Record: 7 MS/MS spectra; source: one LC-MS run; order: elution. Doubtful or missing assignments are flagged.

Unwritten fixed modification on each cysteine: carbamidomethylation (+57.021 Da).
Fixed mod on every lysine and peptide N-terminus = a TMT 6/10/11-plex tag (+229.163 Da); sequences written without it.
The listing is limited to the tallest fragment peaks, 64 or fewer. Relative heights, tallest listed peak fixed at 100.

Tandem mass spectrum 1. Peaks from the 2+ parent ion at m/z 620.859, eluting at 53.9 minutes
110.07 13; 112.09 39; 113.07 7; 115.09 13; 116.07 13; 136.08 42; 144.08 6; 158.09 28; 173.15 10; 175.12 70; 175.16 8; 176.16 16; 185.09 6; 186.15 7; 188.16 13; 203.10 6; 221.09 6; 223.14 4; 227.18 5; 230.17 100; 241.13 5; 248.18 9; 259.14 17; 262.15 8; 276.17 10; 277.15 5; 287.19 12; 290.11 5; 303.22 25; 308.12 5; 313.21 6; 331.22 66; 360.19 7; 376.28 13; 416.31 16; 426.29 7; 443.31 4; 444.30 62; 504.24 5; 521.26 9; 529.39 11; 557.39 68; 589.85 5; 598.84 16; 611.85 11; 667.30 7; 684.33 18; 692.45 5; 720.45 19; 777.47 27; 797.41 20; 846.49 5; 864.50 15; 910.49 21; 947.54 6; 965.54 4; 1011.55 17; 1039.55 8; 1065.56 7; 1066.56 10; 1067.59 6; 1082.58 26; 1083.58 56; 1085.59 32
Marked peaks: none
Possible peptides: no confident match

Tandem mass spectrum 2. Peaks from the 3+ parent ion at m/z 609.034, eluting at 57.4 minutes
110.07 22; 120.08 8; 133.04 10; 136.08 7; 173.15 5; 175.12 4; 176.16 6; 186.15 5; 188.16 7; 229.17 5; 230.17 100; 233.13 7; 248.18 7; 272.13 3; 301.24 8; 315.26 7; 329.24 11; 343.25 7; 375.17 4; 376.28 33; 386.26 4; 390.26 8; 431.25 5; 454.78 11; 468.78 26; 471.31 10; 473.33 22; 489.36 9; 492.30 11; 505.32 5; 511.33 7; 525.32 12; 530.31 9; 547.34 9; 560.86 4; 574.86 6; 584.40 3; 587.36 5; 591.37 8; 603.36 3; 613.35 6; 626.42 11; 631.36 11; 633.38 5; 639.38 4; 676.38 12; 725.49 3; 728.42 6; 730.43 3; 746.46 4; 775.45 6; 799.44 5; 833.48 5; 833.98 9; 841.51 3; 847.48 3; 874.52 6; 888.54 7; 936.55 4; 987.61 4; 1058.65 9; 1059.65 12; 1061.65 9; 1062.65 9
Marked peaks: 136.08 imm. Y | 230.17 intact tag | 376.28 y1 | 468.78 b4²⁺ | 525.32 b5²⁺ | 530.31 y3-NH3 | 547.34 y3 | 574.86 b6²⁺ | 639.38 b7²⁺ | 676.38 y4 | 775.45 y5 | 888.54 y6 | 936.55 b4
Possible peptides:
1. KGYELVEGNK picked at isotope +1 (99%)

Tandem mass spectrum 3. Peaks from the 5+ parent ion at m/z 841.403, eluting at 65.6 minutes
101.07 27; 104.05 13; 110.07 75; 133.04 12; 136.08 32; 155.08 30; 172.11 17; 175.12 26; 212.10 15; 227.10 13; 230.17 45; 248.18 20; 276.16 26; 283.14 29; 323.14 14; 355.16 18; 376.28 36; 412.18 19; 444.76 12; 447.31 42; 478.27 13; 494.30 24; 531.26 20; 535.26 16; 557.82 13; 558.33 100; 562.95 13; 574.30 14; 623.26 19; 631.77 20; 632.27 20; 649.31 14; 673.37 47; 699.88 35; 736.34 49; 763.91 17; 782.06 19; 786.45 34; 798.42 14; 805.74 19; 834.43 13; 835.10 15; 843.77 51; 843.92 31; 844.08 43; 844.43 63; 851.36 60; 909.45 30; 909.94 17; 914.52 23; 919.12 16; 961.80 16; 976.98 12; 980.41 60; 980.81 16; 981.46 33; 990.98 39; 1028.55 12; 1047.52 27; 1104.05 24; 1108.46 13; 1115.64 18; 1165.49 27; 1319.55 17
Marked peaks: 101.07 imm. Q | 104.05 imm. M | 110.07 imm. H | 133.04 imm. C(cam) | 136.08 imm. Y | 155.08 int. PG | 175.12 y1 | 212.10 int. NP | 227.10 int. PE | 230.17 intact tag | 276.16 y2 | 283.14 int. QPG | 323.14 int. HAN | 355.16 int. PEQ | 412.18 int. QPGE | 444.76 b4²⁺ | 494.30 b5²⁺ | 531.26 b3 | 535.26 y4 | 558.33 b6²⁺ | 623.26 y11-NH3²⁺ | 631.77 y11²⁺ | 632.27 y5-NH3 | 649.31 y5 | 699.88 b9²⁺ | 736.34 y6 | 763.91 b10²⁺ | 782.06 b16³⁺ | 805.74 b17³⁺ | 843.92 b11²⁺ | 844.43 b11²⁺ isotope | 851.36 y7 | 909.45 b12²⁺ | 919.12 b20³⁺ | 961.80 b21³⁺ | 980.41 y8 | 980.81 b22³⁺ | 990.98 b13²⁺ | 1047.52 b14²⁺ | 1104.05 b15²⁺ | 1108.46 y9 | 1115.64 b6 | 1165.49 y10 | 1319.55 y12
Possible peptides:
1. ADDKVQPGEQCMYILHANPEQGPGQEDSNCVTR picked at isotope +1 (95%)

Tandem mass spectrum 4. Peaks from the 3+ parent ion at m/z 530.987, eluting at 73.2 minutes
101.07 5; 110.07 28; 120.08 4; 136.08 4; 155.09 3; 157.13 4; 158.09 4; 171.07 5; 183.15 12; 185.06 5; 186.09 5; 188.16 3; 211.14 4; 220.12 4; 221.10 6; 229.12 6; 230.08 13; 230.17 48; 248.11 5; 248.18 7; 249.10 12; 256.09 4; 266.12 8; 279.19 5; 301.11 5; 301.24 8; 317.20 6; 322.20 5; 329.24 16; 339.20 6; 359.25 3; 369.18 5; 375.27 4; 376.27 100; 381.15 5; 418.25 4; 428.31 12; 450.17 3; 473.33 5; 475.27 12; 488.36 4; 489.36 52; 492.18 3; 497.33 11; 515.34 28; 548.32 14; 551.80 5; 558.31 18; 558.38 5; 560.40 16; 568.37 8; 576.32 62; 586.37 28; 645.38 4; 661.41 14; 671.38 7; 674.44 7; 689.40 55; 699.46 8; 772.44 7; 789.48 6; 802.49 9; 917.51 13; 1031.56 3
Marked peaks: 158.09 int. NA-CO | 186.09 int. NA | 229.12 int. LN[+0.9840] | 230.08 int. N[+0.9840]N | 230.17 intact tag | 301.11 int. N[+0.9840]NA | 317.20 b1 | 359.25 y1-NH3 | 376.27 y1 | 418.25 b2 | 475.27 b3 | 489.36 y2 | 548.32 a4 | 558.31 b4-H2O | 560.40 y3 | 576.32 b4 | 661.41 a5 | 674.44 y4 | 689.40 b5 | 772.44 y5-NH3 | 802.49 b6 | 917.51 b7 | 1031.56 b8
Possible peptides:
1. STGTLLN[+0.9840]NAIK (99%)

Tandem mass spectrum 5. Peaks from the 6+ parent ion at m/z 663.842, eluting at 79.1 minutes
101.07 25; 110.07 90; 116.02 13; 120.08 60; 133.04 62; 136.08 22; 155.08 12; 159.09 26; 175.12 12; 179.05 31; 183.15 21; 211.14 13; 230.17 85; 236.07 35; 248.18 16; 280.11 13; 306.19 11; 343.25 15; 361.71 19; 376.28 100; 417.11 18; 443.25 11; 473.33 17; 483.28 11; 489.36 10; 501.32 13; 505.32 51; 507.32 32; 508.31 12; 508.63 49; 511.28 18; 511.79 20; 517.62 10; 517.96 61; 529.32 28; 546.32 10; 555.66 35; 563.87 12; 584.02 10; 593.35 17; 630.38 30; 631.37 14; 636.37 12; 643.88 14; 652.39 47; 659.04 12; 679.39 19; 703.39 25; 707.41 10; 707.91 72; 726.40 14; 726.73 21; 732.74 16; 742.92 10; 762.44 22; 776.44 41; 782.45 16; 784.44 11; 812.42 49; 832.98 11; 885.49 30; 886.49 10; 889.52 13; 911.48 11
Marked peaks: 101.07 imm. Q | 110.07 imm. H | 120.08 imm. F | 133.04 imm. C(cam) | 155.08 int. GP | 183.15 int. PL-CO | 211.14 int. PL | 230.17 intact tag | 376.28 y1 | 505.32 y2 | 507.32 b5²⁺ | 517.96 b10³⁺ | 555.66 b11³⁺ | 563.87 b6²⁺ | 593.35 b12³⁺ | 643.88 b7²⁺ | 652.39 y3 | 679.39 b8²⁺ | 703.39 b16³⁺ | 707.91 b9²⁺ | 776.44 b10²⁺ | 812.42 y4 | 832.98 b11²⁺ | 889.52 b12²⁺ | 911.48 y5
Possible peptides:
1. VKPTELCAGHLIGGTDSCQGDSGGPLVCFEK picked at isotope +1 (95%)

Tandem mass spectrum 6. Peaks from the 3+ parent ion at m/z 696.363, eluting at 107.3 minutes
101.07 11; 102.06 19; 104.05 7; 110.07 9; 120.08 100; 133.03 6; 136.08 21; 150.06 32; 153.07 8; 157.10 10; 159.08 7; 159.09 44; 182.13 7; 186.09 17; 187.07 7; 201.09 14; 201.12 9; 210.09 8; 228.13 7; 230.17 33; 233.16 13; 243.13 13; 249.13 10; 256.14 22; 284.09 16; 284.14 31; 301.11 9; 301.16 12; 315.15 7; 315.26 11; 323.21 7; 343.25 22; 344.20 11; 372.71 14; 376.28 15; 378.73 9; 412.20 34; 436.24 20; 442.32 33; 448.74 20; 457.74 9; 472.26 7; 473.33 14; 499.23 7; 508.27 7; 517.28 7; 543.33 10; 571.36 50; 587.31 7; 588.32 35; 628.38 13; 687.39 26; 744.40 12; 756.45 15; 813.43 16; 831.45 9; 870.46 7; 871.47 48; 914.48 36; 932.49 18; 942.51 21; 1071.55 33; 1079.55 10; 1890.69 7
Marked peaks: 101.07 imm. Q | 102.06 imm. E | 104.05 imm. M | 150.06 y1 | 159.09 imm. W | 230.17 intact tag | 249.13 y2 | 301.11 int. GQD | 315.26 a1 | 343.25 b1 | 412.20 int. PWQ | 442.32 b2 | 499.23 int. SPWQ | 571.36 b3 | 628.38 b4 | 756.45 b5 | 871.47 b6 | 942.51 b7 | 1071.55 b8
Possible peptides:
1. IVEGQDAEVGLSPWQVM (99%)

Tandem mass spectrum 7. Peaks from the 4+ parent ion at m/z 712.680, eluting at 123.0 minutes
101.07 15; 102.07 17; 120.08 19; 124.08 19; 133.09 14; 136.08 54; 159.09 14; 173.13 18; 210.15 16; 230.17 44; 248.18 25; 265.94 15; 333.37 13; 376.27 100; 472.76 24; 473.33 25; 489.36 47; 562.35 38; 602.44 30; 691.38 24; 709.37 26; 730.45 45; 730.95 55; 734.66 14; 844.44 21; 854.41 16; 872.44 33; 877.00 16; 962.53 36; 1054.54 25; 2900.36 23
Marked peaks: 120.08 imm. F | 159.09 imm. W | 230.17 intact tag | 376.27 y1 | 489.36 y2 | 602.44 y3 | 691.38 b4 | 730.45 y12²⁺ | 730.95 y12²⁺ isotope | 962.53 b7
Possible peptides:
1. GAWFLTGLLGAAPPEGPGPLLLIK picked at isotope +1 (90%)

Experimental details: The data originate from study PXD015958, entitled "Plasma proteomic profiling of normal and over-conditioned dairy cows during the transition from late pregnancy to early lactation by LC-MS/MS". The sample originates from Bos taurus. The sample: strain: Holstein; material: blood plasma. Proteolysis was carried out with trypsin. Data were collected on Q Exactive Plus.